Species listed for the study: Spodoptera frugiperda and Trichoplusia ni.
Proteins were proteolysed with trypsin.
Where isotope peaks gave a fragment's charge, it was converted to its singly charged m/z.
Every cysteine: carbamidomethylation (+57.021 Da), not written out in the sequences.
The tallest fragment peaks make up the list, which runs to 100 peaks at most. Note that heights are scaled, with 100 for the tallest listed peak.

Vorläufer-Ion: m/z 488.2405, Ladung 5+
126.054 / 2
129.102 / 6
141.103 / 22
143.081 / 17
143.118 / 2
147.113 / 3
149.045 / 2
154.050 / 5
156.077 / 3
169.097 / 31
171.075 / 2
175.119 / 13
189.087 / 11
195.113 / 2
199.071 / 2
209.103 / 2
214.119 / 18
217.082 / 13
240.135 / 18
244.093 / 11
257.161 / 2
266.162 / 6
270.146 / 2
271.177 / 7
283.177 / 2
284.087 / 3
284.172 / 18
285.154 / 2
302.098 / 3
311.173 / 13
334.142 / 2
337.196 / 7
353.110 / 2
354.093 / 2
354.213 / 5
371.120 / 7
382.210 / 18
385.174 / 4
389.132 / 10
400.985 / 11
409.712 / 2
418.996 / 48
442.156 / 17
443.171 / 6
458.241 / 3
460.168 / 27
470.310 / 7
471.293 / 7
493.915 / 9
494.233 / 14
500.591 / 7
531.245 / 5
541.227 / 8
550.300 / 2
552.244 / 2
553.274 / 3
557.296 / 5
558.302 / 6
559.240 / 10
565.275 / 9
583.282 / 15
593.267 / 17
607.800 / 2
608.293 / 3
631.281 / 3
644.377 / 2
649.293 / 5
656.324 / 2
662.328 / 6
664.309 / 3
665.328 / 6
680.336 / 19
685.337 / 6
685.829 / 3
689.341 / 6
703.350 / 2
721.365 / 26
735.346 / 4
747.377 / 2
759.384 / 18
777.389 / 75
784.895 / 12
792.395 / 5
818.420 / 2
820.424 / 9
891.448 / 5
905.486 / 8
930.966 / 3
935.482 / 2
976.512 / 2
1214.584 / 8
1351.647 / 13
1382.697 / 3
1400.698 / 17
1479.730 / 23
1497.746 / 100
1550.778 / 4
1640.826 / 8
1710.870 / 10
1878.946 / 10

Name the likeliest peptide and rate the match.
SEGDAVPAAAAPATDHAKPPPSDHK - 0.99

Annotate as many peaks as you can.
129.102 (y1-H2O); 141.103 (int PA-CO); 143.081 (int AA); 147.113 (y1); 169.097 (int PA); 189.087 (a2); 195.113 (int PP); 199.071 (b2-H2O); 209.103 (int HA); 214.119 (int AAA); 217.082 (b2); 240.135 (int PAA); 244.093 (int GDA); 266.162 (y2-H2O); 270.146 (int PAT); 284.087 (int EGD-H2O); 284.172 (y2); 285.154 (int AAAA); 302.098 (int EGD); 311.173 (int PAAA); 337.196 (int HAK); 371.120 (b4-H2O); 382.210 (int PAAAA); 385.174 (int PATD); 389.132 (b4); 442.156 (b5-H2O); 460.168 (b5); 531.245 (a6); 541.227 (b6-H2O); 557.296 (y10++); 559.240 (b6); 565.275 (y5-H2O); 583.282 (y5); 593.267 (int PATDHA); 631.281 (int PPPSDH); 656.324 (y12-H2O++); 662.328 (y6-H2O); 665.328 (y12++); 680.336 (y6); 759.384 (y7-H2O); 777.389 (y7); 784.895 (y15++); 820.424 (y16++); 891.448 (y18++); 905.486 (y8); 930.966 (y19-H2O++); 976.512 (y9); 1382.697 (y13-H2O); 1400.698 (y13); 1479.730 (y14-H2O); 1497.746 (y14); 1550.778 (y15-H2O); 1710.870 (y17); 1878.946 (y19)

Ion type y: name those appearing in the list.
y1, y2, y5, y6, y7, y8, y9, y10, y12, y13, y14, y15, y16, y17, y18 and y19.

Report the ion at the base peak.
Ion y14 is the peak at m/z 1497.746: the last 14 residues (PATDHAKPPPSDHK), charge 1+.

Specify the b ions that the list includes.
b2, b4, b5 and b6.